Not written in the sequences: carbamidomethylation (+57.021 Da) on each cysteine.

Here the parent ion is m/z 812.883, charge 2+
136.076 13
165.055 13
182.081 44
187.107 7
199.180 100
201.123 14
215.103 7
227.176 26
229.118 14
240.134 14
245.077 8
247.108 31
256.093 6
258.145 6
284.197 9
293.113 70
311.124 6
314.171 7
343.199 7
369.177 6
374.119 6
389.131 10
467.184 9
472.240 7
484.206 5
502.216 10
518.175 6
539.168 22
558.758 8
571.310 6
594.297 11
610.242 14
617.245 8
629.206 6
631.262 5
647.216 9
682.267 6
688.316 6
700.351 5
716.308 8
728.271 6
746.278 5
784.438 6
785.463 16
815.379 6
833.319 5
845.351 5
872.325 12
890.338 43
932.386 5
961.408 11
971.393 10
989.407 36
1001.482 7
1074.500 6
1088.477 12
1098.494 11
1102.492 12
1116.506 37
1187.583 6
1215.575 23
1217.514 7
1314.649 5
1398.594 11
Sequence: LLGSEDEEKDVVEY - almost certain, 99%
Mods: none
Theoretical neutral mass: 1623.7516 Da
Explained intensity: 56%
Bond coverage: 7 of 13
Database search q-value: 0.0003
Organism: Caenorhabditis elegans
Measured neutral mass: 1623.751 Da
Marked peaks: 136.076 is imm Y; 182.081 is y1; 187.107 is internal-DV-CO; 199.180 is a2; 201.123 is internal-VE-CO; 215.103 is internal-DV; 227.176 is b2; 229.118 is internal-VE; 240.134 is internal-EK-H2O; 245.077 is internal-ED; 258.145 is internal-EK; 284.197 is b3; 293.113 is y2-H2O; 311.124 is y2; 314.171 is internal-DVV; 343.199 is internal-KDV; 374.119 is internal-EDE; 389.131 is internal-GSED; 472.240 is internal-EKDV; 502.216 is internal-DEEK; 558.758 is b10^2; 1001.482 is b9; 1098.494 is b10-H2O; 1116.506 is b10; 1187.583 is a11; 1215.575 is b11; 1314.649 is b12; 1398.594 is y12

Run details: Sample: Caenorhabditis elegans. Proteins were digested with chymotrypsin.